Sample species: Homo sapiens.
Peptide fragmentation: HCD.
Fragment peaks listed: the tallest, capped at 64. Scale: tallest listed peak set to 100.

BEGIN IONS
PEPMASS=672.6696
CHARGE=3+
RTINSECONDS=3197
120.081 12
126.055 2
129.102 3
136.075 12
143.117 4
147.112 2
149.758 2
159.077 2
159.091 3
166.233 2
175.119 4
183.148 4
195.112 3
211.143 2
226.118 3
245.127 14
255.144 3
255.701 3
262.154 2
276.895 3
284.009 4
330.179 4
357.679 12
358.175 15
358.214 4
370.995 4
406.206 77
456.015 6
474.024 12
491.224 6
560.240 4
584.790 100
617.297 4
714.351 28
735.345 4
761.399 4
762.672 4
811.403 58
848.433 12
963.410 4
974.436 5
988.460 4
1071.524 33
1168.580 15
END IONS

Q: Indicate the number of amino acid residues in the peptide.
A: Its length is 18 residues.

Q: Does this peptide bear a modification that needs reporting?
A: Negative.

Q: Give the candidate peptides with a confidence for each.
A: ASQGFPFLPPYPPQEANR
Reliability: confident
Alternatives: -

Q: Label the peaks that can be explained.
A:
y10++	584.79
y7++	406.21
y7+	811.40
y9+	1071.52
y6+	714.35
internal-PPY	358.18
y10+	1168.58
y4++	245.13
y6++	357.68
imm(F)	120.08
imm(Y)	136.08
b8+	848.43
b5+	491.22
internal-PFL	358.21
b7+	735.35
y1+	175.12
y5+	617.30
internal-LP-CO	183.15
internal-PP	195.11
internal-PQ	226.12
internal-LP	211.14
b2+	159.08

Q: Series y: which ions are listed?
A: y1, y4, y5, y6, y7, y9 and y10.